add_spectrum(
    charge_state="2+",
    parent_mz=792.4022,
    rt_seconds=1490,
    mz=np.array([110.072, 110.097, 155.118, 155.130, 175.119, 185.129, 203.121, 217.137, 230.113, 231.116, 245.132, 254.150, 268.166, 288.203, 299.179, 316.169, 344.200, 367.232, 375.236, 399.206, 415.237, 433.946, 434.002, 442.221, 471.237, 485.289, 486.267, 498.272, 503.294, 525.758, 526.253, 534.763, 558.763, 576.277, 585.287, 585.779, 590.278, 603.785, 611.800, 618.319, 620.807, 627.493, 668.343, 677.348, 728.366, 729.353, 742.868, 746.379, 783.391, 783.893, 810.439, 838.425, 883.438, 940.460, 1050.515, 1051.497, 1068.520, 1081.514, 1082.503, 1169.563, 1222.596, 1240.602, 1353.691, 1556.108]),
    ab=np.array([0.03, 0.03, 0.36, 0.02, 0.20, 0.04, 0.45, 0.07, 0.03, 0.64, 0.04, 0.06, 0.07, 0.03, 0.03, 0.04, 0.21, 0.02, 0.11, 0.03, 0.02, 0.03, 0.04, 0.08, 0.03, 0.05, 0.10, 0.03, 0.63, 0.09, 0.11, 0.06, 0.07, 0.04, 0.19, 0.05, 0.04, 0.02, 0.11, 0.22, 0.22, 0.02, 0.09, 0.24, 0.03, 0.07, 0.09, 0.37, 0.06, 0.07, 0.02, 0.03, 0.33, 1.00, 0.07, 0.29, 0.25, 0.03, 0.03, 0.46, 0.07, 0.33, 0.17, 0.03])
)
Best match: VMIATQGHQDQSIR, probability 0.99
Modified residues: none | Molecular formula: C65H110N22O22S | Calculated monoisotopic mass: 1582.7886 Da | Share of listed intensity explained: 88% | Bonds covered: 13 of 13 | Observed mass: 1582.790 Da | Stretches of unproven order: none
Marked peaks: immonium H at 110.07, y1 at 175.12, int. IA at 185.13, a2 at 203.12, int. MI-CO at 217.14, int. TQ at 230.11, b2 at 231.12, int. MI at 245.13, y2 at 288.20, int. MIA at 316.17, b3 at 344.20, y3 at 375.24, b4 at 415.24, y7^2 at 442.22, y4-NH3 at 486.27, b5-H2O at 498.27, y4 at 503.29, y9-H2O^2 at 525.76, y9-NH3^2 at 526.25, y9^2 at 534.76, y10-H2O^2 at 576.28, y10^2 at 585.29, y11-H2O^2 at 611.80, y5 at 618.32, y11^2 at 620.81, y12-H2O^2 at 668.34, y12^2 at 677.35, y6-H2O at 728.37, y6-NH3 at 729.35, y13^2 at 742.87, y6 at 746.38, precursor-H2O^2 at 783.39, precursor-NH3^2 at 783.89, b8 at 838.43, y7 at 883.44, y8 at 940.46, y9-H2O at 1050.52, y9-NH3 at 1051.50, y9 at 1068.52, b10 at 1081.51, y10 at 1169.56, y11-H2O at 1222.60, y11 at 1240.60, y12 at 1353.69

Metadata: The specimen is from Homo sapiens. Fragmentation mode: HCD.